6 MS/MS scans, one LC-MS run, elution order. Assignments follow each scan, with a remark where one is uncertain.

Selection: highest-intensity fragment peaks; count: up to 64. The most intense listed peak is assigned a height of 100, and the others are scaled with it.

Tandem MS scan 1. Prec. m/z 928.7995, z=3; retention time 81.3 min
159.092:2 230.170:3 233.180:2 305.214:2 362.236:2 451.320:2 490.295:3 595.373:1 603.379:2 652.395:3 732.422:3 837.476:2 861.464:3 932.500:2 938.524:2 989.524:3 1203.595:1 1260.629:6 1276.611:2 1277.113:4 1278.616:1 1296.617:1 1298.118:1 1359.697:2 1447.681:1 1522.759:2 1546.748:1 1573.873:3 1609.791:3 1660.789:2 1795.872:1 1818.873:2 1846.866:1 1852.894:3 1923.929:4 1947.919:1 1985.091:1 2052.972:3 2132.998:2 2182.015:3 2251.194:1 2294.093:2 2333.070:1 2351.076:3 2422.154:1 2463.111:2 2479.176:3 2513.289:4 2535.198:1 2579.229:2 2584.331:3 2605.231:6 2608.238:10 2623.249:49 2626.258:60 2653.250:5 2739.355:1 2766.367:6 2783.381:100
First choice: unassigned

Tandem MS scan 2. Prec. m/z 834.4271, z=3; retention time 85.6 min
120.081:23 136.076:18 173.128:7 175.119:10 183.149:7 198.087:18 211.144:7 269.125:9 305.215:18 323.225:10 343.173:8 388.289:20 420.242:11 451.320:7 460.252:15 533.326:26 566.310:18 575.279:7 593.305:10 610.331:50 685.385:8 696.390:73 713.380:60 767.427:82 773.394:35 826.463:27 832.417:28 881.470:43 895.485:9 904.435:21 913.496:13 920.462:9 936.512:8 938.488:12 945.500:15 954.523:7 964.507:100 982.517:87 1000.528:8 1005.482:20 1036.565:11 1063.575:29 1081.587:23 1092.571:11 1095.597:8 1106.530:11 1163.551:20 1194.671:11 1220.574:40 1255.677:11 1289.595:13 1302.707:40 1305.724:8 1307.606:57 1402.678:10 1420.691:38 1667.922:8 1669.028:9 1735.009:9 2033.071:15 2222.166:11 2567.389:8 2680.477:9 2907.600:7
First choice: (tmtpro)-DLYANTVLSGGTTMYPGIAD(-h2o)R (fairly high, 85%)
Backbone bonds with an ion: 17 of 20
Fragment ions: 964.51 (b6-H2O), 982.52 (b6), 767.43 (b4), 696.39 (b3), 1307.61 (y13), 610.33 (y6), 881.47 (b5), 1220.57 (y12), 1420.69 (y14), 773.39 (y7), 1063.58 (b7-H2O), 533.33 (b2), 1081.59 (b7), 904.44 (y8), 1163.55 (y11), 1005.48 (y9), 305.22 (intact tag), 136.08 (imm. Y), 1289.60 (y13-H2O), 1194.67 (b8), 420.24 (b1), 1106.53 (y10), 1402.68 (y14-H2O), 593.31 (y6-NH3), 175.12 (y1), 343.17 (y3), 954.52 (a6)

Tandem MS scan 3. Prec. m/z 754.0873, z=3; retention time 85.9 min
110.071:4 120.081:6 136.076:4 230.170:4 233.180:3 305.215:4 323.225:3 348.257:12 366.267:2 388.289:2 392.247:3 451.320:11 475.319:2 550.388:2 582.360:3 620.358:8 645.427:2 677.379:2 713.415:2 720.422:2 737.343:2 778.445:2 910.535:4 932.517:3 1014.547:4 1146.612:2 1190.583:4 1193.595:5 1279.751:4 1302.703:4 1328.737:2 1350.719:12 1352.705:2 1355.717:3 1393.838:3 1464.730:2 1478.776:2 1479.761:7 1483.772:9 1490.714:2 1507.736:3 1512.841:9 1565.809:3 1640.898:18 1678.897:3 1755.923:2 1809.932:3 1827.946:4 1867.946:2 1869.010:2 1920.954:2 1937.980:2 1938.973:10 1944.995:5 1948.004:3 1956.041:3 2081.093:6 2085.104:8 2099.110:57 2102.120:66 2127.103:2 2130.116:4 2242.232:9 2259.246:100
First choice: (tmtpro)-SLDGAPIGVVDQSLMK(tmtpro) with a sodium ion in place of a proton (+21.982 Da); the site is not settled (fairly high, 90%)
Fragment ions: 1640.90 (y13), 1350.72 (b11), 451.32 (y1), 1512.84 (y11), 620.36 (b3), 305.22 (intact tag), 910.54 (y5), 1302.70 (y9), 1678.90 (b14), 392.25 (b1), 582.36 (y2), 1565.81 (b13), 1809.93 (b15), 1755.92 (y14), 1869.01 (y15), 677.38 (b4), 1478.78 (b12), 1146.61 (y7)

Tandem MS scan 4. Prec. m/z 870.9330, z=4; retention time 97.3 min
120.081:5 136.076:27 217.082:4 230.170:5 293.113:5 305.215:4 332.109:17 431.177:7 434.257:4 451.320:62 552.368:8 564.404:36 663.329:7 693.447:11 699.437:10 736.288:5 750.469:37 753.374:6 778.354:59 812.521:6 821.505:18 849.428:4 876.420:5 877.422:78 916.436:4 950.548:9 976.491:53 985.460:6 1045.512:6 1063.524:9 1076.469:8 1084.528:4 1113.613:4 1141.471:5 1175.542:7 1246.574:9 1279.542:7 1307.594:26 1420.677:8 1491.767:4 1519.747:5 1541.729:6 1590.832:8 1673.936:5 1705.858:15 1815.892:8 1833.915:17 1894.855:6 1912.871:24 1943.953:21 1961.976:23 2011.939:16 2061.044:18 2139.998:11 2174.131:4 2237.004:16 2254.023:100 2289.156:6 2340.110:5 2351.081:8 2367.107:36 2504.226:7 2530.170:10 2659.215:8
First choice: (tmtpro)-ENDDVVSEDLVQQDVQDLYEAGELK(tmtpro) + a sodium ion in place of a proton (+21.982 Da) (site open) (fairly high, 90%)
Fragment ions: 877.42 (b5), 451.32 (y1), 778.35 (b4), 976.49 (b6), 750.47 (y4), 564.40 (y2), 136.08 (imm. Y), 1307.59 (b9), 1961.98 (y14), 1943.95 (y14-H2O), 2061.04 (y15), 821.51 (y5), 1833.92 (y13), 332.11 (int. SED), 2237.00 (b17-H2O), 1705.86 (y12), 693.45 (y3), 1063.52 (b7), 950.55 (y6), 1590.83 (y11), 1420.68 (b10), 1815.89 (y13-H2O), 2351.08 (b18-NH3), 431.18 (int. VSED), 663.33 (b3), 1175.54 (b8-NH3), 1045.51 (b7-H2O), 2289.16 (y17), 293.11 (int. YE), 1519.75 (b11), 1491.77 (y10), 305.22 (intact tag), 217.08 (int. SE), 2174.13 (y16), 1113.61 (y7), 849.43 (a5), 434.26 (b1)

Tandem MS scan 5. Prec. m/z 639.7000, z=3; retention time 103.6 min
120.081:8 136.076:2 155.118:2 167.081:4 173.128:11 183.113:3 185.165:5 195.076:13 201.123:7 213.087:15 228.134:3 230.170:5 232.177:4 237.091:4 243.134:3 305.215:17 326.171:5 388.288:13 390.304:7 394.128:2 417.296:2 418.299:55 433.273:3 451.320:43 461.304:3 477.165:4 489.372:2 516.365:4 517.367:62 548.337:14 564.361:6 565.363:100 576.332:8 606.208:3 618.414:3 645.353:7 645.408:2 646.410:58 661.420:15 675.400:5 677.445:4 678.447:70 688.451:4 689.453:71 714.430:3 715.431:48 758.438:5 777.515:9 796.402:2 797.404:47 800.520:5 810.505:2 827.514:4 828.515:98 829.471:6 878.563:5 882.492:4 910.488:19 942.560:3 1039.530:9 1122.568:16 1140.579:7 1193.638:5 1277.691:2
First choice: (tmtpro)-LVEC(triox)LETVLNK(tmtpro) (fairly high, 90%)
Backbone bonds with an ion: 10 of 10
Fragment ions: 565.36 (y2), 678.45 (y3), 517.37 (b2), 646.41 (b3), 418.30 (b1), 797.40 (b4), 451.32 (y1), 910.49 (b5), 305.22 (intact tag), 1122.57 (b7-H2O), 661.42 (y3-NH3), 548.34 (y2-NH3), 173.13 (int. TV-CO), 777.52 (y4), 1039.53 (b6), 201.12 (int. TV), 390.30 (a1), 1140.58 (b7), 878.56 (y5), 882.49 (a5), 618.41 (a3), 228.13 (int. LN), 243.13 (int. LE), 183.11 (int. TV-H2O), 394.13 (int. EC(triox)L), 489.37 (a2)

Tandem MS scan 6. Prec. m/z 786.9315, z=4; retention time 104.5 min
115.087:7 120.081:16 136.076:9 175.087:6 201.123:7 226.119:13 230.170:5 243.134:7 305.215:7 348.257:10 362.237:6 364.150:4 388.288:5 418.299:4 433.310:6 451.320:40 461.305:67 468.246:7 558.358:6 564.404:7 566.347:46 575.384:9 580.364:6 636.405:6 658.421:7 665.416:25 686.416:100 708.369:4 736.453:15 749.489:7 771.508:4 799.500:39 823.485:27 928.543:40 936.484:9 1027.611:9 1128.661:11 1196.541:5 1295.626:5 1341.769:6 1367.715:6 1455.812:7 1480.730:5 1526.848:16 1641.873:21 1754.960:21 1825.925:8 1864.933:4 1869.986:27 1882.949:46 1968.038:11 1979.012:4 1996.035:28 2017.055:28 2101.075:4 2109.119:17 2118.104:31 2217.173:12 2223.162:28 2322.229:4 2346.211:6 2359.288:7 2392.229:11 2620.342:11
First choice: unidentified

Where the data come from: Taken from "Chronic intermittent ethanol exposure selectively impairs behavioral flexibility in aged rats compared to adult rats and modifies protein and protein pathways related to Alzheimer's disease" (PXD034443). Source species: Rattus norvegicus. Sample conditions: material: hippocampus; time: aged (70 weeks old at start); tmt mix: ethanol gavage and water gavage rats; fraction: 4. For digestion, trypsin was used. Analysis was carried out on Q Exactive HF.